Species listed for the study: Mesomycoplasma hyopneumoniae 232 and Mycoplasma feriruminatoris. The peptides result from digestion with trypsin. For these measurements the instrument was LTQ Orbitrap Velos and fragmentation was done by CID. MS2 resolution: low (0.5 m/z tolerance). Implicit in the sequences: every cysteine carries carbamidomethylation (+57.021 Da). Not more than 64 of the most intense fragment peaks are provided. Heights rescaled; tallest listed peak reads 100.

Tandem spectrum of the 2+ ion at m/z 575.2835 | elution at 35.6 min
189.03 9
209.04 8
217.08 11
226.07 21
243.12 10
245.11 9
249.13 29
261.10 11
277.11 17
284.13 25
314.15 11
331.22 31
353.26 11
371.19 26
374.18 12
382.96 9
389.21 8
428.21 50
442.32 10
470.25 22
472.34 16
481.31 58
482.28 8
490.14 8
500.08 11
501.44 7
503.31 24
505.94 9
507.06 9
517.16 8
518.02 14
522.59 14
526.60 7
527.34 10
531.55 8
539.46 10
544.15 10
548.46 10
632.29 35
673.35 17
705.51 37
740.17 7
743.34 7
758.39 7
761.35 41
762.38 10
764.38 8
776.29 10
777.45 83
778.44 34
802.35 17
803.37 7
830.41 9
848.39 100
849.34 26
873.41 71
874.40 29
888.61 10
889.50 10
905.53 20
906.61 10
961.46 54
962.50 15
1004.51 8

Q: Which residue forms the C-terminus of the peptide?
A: K = lysine.

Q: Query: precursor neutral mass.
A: Multiplying (m/z − 1.00728) by 2 gives a neutral mass of 1148.552 Da.

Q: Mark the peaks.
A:
* 189.03 = b2
* 243.12 = y2-H2O
* 261.10 = y2
* 284.13 = b3-H2O
* 371.19 = b4-H2O
* 374.18 = y3
* 389.21 = b4
* 481.31 = y8 2+
* 490.14 = a5
* 503.31 = y4
* 632.29 = y5
* 743.34 = y6-H2O
* 758.39 = b7-H2O
* 761.35 = y6
* 762.38 = y6 isotope
* 776.29 = b7
* 830.41 = y7-H2O
* 848.39 = y7
* 849.34 = y7 isotope
* 889.50 = b8
* 961.46 = y8
* 962.50 = y8 isotope

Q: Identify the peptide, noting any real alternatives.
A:
1) STLSEEEINK | 99%

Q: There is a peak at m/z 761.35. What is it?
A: The peak at m/z 761.35 is assigned to y6, which represents the last 6 residues (EEEINK), charge 1+.

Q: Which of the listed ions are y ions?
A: y2, y3, y4, y5, y6, y7 and y8.

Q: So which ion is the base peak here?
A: The peak at m/z 848.39 is assigned to y7, which represents the last 7 residues (SEEEINK), charge 1+.